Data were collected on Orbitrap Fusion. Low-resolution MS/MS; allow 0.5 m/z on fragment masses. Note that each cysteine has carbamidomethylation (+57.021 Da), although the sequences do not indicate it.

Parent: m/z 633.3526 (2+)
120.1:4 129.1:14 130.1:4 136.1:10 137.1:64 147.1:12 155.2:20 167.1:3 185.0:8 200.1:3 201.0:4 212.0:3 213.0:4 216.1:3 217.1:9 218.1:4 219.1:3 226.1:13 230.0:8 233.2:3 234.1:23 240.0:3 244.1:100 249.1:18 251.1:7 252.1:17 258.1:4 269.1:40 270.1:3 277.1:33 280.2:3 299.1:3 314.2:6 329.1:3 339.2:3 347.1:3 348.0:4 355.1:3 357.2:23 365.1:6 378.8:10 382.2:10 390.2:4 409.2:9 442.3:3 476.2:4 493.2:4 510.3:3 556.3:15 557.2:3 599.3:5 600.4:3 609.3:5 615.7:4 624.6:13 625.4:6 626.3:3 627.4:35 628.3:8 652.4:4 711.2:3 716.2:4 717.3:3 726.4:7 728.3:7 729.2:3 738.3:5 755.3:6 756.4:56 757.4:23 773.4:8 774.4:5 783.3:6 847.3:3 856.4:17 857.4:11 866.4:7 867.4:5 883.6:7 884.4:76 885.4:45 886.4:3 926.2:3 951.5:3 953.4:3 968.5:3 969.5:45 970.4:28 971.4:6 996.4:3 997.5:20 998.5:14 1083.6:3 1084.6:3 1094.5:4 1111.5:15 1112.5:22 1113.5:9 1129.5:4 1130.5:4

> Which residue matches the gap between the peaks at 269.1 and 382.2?
Between the peaks lies a gap of 113.1, matching leucine or isoleucine (L/I), for which the residue mass is 113.1.

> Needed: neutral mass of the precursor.
1264.691 Da, the result of (m/z minus 1.00728) times 2.

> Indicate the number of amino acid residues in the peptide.
The peptide is 10 residues long.

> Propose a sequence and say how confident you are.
{"R(+10.01)IEFAEQINK(+8.01)": 0.99}

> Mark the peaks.
884.4 (b7) | 137.1 (y1-H2O) | 756.4 (b6) | 969.5 (a8 or y8-NH3) | 885.4 (b7 13C) | 269.1 (y2) | 627.4 (b5) | 757.4 (b6 13C) | 997.5 (b8) | 155.2 (y1) | 252.1 (a2 or y2-NH3) | 856.4 (a7) | 1111.5 (b9) | 556.3 (b4) | 998.5 (b8 13C) | 624.6 (p-H2O²⁺) | 857.4 (y7) | 382.2 (y3) | 378.8 (b6²⁺) | 409.2 (b3) | 628.3 (b5 13C) | 251.1 (y2-H2O) | 866.4 (b7-H2O) | 728.3 (a6) | 738.3 (b6-H2O) | 599.3 (a5) | 609.3 (b5-H2O) | 493.2 (y4-NH3) | 1094.5 (b9-NH3) | 120.1 (Imm-F) | 1083.6 (a9) | 280.2 (b2) | 557.2 (b4 13C) | 968.5 (y8-H2O) | 510.3 (y4)

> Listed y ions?
y1, y2, y3, y4 and y7.

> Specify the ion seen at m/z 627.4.
m/z 627.4 corresponds to b5, i.e. the first 5 residues (RIEFA), charge 1+.